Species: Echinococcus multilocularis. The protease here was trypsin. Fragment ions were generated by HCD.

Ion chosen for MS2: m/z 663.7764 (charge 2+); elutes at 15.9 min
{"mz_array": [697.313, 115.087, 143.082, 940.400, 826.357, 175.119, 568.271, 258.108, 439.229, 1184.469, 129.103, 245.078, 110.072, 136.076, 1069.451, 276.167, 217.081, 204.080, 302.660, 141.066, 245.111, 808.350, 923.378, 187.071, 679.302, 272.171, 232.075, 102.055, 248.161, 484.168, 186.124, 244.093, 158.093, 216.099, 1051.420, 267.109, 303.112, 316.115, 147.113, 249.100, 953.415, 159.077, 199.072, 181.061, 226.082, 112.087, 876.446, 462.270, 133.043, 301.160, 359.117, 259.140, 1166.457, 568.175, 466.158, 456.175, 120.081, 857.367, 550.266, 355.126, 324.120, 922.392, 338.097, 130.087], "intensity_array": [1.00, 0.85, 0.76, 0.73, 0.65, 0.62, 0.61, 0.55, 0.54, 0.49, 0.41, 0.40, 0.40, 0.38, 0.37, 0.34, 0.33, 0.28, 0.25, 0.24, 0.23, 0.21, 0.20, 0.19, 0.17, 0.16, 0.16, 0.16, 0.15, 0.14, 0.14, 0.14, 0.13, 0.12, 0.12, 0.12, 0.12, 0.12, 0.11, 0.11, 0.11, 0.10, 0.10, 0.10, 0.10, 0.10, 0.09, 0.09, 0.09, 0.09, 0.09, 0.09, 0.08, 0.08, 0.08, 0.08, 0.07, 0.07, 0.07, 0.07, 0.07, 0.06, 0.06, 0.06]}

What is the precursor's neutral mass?
It is 1325.538 Da, since (m/z − 1.00728) × 2 gives that value.

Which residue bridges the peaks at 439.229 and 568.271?
Gap of 129.042 observed, consistent with residue mass 129.043 for glutamate (E).

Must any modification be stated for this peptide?
The answer is no.

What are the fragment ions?
102.055  imm. E
112.087  imm. R-NH3
115.087  a2+
136.076  imm. Y
143.082  b2+
158.093  y1-NH3+
159.077  AD-CO internal
175.119  y1+
187.071  AD internal
216.099  EN-CO internal
217.081  DE-CO internal
226.082  EN-H2O internal
244.093  EN internal
245.078  DE internal
258.108  b3+
259.140  y2-NH3+
276.167  y2+
316.115  ADE internal
359.117  DEN internal
439.229  y3+
484.168  b5-NH3+
550.266  y4-H2O+
568.271  y4+
679.302  y5-H2O+
697.313  y5+
808.350  y6-H2O+
826.357  y6+
922.392  y7-H2O+
923.378  y7-NH3+
940.400  y7+
1069.451  y8+
1166.457  y9-H2O+
1184.469  y9+

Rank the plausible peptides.
#1 AADENEEEYTR: 99%

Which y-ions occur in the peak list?
y1, y2, y3, y4, y5, y6, y7, y8 and y9.